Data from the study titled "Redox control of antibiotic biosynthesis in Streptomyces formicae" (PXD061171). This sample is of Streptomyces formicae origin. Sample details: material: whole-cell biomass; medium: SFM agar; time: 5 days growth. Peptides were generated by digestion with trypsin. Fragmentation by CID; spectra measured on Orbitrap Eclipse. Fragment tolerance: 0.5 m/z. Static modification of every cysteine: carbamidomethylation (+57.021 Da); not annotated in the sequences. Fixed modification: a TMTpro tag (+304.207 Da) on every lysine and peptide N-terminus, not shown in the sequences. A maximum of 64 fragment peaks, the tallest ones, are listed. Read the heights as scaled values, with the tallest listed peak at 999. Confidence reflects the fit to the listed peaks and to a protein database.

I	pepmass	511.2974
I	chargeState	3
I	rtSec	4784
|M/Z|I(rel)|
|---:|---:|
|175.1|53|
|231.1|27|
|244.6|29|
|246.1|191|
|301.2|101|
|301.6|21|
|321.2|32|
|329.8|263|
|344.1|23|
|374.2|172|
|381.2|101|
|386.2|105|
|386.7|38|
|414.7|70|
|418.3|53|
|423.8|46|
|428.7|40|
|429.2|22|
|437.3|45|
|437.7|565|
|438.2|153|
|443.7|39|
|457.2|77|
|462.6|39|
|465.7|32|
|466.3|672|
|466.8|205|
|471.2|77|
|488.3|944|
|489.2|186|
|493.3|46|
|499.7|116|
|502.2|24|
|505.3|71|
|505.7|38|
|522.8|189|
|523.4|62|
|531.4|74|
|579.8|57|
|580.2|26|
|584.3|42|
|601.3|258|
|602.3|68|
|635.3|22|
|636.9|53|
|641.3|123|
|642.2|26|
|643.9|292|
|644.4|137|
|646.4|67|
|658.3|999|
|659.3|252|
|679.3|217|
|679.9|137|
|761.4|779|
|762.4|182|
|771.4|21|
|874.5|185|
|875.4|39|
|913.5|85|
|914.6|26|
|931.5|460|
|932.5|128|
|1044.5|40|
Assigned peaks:
y1 +R: 175.1
y2 +A: 246.1
y3 +Q: 374.2
y4 +N: 488.3
y4^2: 244.6
y5 +L: 601.3
y5^2: 301.2
y6 +G: 658.3
y6^2: 329.8
y7 +L: 771.4
y7^2: 386.2
y8^2 +D: 443.7
b1 +L: 418.3
b2 +I: 531.4
b3 +D: 646.4
b4 +D: 761.4
b4^2: 381.2
b5 +L: 874.5
b5^2: 437.7
b6 +G: 931.5
b6^2: 466.3
b7 +L: 1044.5
b7^2: 522.8
b8^2 +N: 579.8
b9^2 +Q: 643.9
b10^2 +A: 679.3
y4-NH3: 471.2
y5-NH3: 584.3
y6-NH3: 641.3
b6-H2O: 913.5
b6-H2O^2: 457.2
y4 13C: 489.2
y5 13C: 602.3
y6-NH3 13C: 642.2
y6 13C: 659.3
b4 13C: 762.4
b5 13C: 875.4
b6-H2O 13C: 914.6
b6 13C: 932.5
Candidate: LIDDLGLNQAR (prob. 99%)
Precursor neutral mass: 1530.870 Da